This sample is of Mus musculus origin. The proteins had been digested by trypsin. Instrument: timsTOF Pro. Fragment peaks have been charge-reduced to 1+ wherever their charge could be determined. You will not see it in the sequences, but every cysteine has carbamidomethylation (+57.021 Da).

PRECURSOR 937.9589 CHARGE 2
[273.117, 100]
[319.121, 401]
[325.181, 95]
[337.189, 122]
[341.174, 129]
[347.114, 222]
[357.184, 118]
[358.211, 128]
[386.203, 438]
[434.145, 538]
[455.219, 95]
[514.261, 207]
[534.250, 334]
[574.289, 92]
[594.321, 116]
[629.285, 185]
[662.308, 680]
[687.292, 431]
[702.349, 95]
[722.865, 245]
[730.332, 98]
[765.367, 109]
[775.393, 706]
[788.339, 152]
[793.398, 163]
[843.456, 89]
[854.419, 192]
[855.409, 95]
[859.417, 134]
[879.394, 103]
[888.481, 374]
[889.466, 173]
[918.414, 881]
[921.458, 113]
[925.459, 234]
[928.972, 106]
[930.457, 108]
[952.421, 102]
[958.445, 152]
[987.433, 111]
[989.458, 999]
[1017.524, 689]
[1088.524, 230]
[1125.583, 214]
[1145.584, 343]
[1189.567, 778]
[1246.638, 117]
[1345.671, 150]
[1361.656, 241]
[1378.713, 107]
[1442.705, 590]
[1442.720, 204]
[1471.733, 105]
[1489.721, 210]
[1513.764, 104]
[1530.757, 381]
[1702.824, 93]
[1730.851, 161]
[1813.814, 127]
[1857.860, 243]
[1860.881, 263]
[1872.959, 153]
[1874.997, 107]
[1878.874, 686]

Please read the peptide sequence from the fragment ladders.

The precursor appears at m/z 937.9589 with charge 2+; its neutral mass is 1873.903 Da.

With water plus a proton (19.018) as the starting point, the y ladder from the C-terminus reads:
y ion 534.250: +515.232 = an unassigned stretch
y ion 662.308: +128.058 = Q
y ion 775.393: +113.085 = L/I
y ion 888.481: +113.088 = L/I
y ion 1017.524: +129.043 = E
y ion 1145.584: +128.060 = Q
y ion 1246.638: +101.054 = T
y ion 1361.656: +115.018 = D
y ion 1489.721: +128.065 = Q
y ion 1730.851: +241.130 = a gap that fits L/I + Q (order open)
What is left from the last y ion to MH+: 144.06 = a gap that fits G + S (order open)

b series read N-terminus first; origin at a proton (1.007):
b ion 273.117: +272.110 = an unassigned stretch
b ion 386.203: +113.086 = L/I
b ion 514.261: +128.058 = Q
b ion 629.285: +115.024 = D
b ion 730.332: +101.047 = T
b ion 987.433: +257.101 = a gap that fits A + W, or C(+57.02) + P, or E + Q (order open)

From b 273.117, y 1730.851 and the neutral mass: 128.05 = Q

These singly charged ions give only part of the sequence: <gap 144.06>QLQDTQELLQ<gap 515.232>. L is written for L/I.

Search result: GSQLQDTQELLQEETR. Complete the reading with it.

144.06: GS, 144.053 by calculation
515.232: EETR, 515.234 by calculation
Peptide mass: 1873.902 Da (calculated).

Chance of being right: 99%
Fragment annotation: {"534.250": "y4", "662.308": "y5", "775.393": "y6", "888.481": "y7", "1017.524": "y8", "1145.584": "y9", "1246.638": "y10", "1361.656": "y11", "1489.721": "y12", "1730.851": "y14", "273.117": "b3", "386.203": "b4", "514.261": "b5", "629.285": "b6", "730.332": "b7", "987.433": "b9", "793.398": "y13-NH3^2"}